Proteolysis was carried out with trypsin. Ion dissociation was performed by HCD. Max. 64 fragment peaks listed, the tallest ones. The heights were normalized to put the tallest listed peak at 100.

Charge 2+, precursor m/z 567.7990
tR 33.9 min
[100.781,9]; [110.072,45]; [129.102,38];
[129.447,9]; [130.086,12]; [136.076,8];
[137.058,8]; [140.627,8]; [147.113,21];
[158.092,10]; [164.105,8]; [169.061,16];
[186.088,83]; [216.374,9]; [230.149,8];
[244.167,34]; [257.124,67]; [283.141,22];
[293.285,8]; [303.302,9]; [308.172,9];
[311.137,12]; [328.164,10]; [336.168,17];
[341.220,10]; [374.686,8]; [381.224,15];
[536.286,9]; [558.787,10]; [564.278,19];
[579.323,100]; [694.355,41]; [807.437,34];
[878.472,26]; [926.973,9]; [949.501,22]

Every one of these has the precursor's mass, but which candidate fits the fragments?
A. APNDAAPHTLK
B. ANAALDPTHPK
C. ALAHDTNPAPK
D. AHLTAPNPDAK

Answer: B

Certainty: secure
Peaks accounted for: 110.072 H immonium | 129.102 y1-H2O | 130.086 y1-NH3 | 147.113 y1 | 158.092 a2 | 169.061 b2-NH3 | 186.088 b2 | 244.167 y2 | 257.124 b3 | 311.137 b4-NH3 | 328.164 b4 | 336.168 int PTH | 381.224 y3 | 558.787 precursor-H2O^2 | 579.323 y5 | 694.355 y6 | 807.437 y7 | 878.472 y8 | 949.501 y9